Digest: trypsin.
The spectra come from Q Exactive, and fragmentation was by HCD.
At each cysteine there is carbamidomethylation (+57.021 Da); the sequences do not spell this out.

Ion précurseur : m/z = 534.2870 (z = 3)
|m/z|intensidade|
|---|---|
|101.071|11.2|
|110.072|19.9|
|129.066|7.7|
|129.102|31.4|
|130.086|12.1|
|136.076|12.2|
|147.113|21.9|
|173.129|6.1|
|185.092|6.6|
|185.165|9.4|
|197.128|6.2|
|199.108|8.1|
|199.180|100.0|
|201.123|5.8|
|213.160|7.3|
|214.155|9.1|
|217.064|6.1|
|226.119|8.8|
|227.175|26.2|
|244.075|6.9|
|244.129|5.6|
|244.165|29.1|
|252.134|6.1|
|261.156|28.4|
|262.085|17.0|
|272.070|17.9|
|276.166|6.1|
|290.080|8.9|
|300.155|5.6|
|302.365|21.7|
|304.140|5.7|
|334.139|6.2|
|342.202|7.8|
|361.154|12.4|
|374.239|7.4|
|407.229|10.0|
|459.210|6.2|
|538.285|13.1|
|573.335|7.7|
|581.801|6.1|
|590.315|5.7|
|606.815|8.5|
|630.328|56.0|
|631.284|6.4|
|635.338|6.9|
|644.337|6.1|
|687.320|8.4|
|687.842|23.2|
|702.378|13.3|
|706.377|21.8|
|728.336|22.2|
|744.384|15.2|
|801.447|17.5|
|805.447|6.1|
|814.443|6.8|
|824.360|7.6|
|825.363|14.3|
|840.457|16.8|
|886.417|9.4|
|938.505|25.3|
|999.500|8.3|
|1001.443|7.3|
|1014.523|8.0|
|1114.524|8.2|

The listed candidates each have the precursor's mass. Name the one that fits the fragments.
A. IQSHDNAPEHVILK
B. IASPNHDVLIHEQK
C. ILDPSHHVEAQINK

C; ILDPSHHVEAQINK.

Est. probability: 0.99
Marked peaks: 147.113 y1, 261.156 y2, 374.239 y3, 573.335 y5, 702.378 y6, 801.447 y7, 938.505 y8, 538.285 y9^2, 581.801 y10^2, 630.328 y11^2, 687.842 y12^2, 744.384 y13^2, 227.175 b2, 342.202 b3, 129.102 y1-18, 130.086 y1-17, 244.129 y2-17, 199.180 a2, 185.092 internal PS, 300.155 internal VEA, 459.210 internal PSHH, 687.320 internal PSHHVE, 101.071 immonium Q, 110.072 immonium H